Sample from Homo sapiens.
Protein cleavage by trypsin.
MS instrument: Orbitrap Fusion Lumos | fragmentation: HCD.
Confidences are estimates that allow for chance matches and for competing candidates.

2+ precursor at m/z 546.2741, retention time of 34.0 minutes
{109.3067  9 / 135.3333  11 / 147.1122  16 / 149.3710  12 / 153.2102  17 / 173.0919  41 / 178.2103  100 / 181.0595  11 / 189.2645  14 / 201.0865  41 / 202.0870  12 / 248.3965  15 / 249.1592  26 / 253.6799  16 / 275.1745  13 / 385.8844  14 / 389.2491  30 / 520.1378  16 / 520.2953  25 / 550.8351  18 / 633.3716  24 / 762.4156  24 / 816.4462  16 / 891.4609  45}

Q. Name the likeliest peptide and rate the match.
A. AEEEIMK(gg)K (very likely)

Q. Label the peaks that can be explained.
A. y6 at 891.4609 | b2 at 201.0865 | a2 at 173.0919 | y2 at 389.2491 | y3 at 520.2953 | y5 at 762.4156 | y4 at 633.3716 | y1 at 147.1122

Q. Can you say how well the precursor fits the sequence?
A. The calculated value is m/z 546.2737, and the resulting error is +0.7 ppm.

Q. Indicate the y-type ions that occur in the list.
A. y1, y2, y3, y4, y5 and y6.

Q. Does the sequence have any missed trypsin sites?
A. No missed cleavages.